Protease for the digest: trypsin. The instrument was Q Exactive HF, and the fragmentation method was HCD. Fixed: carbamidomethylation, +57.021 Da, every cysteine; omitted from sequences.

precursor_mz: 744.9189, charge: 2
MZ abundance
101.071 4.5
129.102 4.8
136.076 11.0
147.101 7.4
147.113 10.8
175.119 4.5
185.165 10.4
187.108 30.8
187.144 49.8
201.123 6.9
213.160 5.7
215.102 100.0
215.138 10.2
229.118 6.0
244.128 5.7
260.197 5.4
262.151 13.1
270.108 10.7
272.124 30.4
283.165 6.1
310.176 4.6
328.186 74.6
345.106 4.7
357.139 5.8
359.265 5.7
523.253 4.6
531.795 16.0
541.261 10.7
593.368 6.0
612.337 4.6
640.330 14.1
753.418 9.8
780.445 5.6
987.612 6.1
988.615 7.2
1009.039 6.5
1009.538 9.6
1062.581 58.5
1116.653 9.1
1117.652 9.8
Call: DVLVPGDSIAVLYK (0.90)
Molecular formula: C69H113N15O21
Theoretical neutral mass: 1487.8235 Da
Explained intensity: 60%
Cleavages seen: 6 of 13
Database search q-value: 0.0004
Measured neutral mass: 1487.823 Da
Stretches of unproven order: D1-V2, P5-I9, A10-L12
Peak assignments:
- 147.113: y1
- 310.176: y2
- 593.368: y5
- 1062.581: y10
- 531.795: y10++
- 215.102: b2
- 328.186: b3
- 129.102: y1-H2O
- 187.108: a2
- 185.165: VL-CO internal
- 201.123: SI internal
- 213.160: VL internal
- 270.108: PGD internal
- 357.139: PGDS internal
- 541.261: PGDSIA internal
- 136.076: Imm-Y